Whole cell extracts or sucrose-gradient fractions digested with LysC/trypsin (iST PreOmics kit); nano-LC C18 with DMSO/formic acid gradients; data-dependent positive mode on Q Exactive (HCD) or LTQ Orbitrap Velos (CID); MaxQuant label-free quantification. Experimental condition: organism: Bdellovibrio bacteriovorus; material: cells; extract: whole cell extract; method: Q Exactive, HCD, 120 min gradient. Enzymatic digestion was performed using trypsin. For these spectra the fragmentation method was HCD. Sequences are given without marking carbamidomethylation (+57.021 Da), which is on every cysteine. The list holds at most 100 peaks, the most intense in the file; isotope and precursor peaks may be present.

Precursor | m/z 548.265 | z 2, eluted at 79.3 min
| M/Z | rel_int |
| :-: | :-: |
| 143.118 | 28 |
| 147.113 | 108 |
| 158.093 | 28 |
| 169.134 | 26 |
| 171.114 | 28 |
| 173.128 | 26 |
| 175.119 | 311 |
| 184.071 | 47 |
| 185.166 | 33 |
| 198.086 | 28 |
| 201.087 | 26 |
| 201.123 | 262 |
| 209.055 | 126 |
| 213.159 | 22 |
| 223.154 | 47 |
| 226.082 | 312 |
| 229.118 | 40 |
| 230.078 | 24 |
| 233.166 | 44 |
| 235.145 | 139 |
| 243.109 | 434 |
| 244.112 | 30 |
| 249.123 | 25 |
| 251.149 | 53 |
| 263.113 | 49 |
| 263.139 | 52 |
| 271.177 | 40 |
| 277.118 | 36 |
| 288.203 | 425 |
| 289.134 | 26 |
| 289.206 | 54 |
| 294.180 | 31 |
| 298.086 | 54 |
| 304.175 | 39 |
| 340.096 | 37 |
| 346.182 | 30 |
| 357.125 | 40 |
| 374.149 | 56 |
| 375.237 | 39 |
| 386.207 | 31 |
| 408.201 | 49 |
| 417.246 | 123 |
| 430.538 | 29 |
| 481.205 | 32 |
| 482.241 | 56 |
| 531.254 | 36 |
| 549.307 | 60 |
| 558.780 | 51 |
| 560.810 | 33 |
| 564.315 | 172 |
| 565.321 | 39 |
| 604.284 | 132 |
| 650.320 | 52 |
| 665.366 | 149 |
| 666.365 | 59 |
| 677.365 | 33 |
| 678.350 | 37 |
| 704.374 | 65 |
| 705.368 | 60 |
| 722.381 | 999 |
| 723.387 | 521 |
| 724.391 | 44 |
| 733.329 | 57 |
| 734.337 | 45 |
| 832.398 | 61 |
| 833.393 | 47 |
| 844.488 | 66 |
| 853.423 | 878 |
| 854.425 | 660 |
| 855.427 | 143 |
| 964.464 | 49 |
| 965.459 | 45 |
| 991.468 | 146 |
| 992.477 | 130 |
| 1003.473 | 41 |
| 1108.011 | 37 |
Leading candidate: NQMGTFEIR (99%)
PTMs: none
Theoretical neutral mass: 1094.5179 Da
Intensity explained: 68%
Backbone bonds with an ion: 7 of 8
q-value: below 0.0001
From protein: DUF4340 domain-containing protein (Bd1026, Q6MP40)
Residues: 192-200
Species: Bdellovibrio bacteriovorus
Annotated peaks: 722.381 y6, 853.423 y7, 854.425 y7 13C, 723.387 y6 13C, 243.109 b2, 288.203 y2, 226.082 b2-NH3, 175.119 y1, 564.315 y4, 665.366 y5, 855.427 y7 13C2, 417.246 y3, 704.374 y6-H2O, 666.365 y5 13C, 482.241 y8-H2O++, 374.149 b3, 289.206 y2 13C, 964.464 y8-NH3, 965.459 y8-NH3 13C, 724.391 y6 13C2, 357.125 b3-NH3, 271.177 y2-NH3, 565.321 y4 13C, 277.118 int(FE), 244.112 b2 13C, 158.093 y1-NH3, 249.123 int(TF)